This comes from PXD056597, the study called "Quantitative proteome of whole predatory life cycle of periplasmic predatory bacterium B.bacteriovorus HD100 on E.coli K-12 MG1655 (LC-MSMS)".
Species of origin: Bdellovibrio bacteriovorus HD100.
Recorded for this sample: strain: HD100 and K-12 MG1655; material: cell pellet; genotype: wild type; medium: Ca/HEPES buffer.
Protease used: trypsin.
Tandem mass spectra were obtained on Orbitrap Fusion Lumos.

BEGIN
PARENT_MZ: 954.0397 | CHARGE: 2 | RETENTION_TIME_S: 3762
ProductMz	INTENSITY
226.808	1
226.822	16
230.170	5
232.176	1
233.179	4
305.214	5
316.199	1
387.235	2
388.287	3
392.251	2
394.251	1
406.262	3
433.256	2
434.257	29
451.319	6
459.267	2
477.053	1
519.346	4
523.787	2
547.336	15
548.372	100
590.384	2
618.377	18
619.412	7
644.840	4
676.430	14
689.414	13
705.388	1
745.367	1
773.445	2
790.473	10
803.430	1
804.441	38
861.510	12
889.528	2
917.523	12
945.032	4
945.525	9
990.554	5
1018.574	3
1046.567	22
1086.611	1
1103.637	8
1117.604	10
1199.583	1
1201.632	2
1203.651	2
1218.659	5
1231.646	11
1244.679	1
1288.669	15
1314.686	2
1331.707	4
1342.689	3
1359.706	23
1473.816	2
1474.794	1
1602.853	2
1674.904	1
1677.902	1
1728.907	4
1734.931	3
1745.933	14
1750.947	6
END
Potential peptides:
* [TMTpro]-EIAADLEANGAPK[TMTpro] [99%]
PTMs: a TMTpro tag on the N-terminus and a TMTpro tag on K13
Mass error: -0.4 ppm
Cleavages seen: 12 of 12
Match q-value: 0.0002
From protein: cytochrome-c oxidase (fixN, Q6MK05)
Position in protein: 670-682
Organism: Bdellovibrio bacteriovorus
Precursor neutral mass: 1906.065 Da
Stretches of unproven order: none
Peak annotations: y1 = 451.319, y2 = 548.372, y3 = 619.412, y4 = 676.430, y5 = 790.473, y6 = 861.510, y7 = 990.554, y8 = 1103.637, y9 = 1218.659, y12 = 1473.816, b1 = 434.257, b2 = 547.336, b3 = 618.377, b4 = 689.414, b5 = 804.441, b6 = 917.523, b7 = 1046.567, b8 = 1117.604, b9 = 1231.646, b10 = 1288.669, b11 = 1359.706, y5-NH3 = 773.445, y8-NH3 = 1086.611, y9-NH3 = 1201.632, b11-NH3 = 1342.689, a1 = 406.262, a2 = 519.346, a3 = 590.384, a6 = 889.528, a7 = 1018.574, a9 = 1203.651, a11 = 1331.707, precursor-H2O++ = 945.032, precursor-NH3++ = 945.525, cleaved tag = 305.214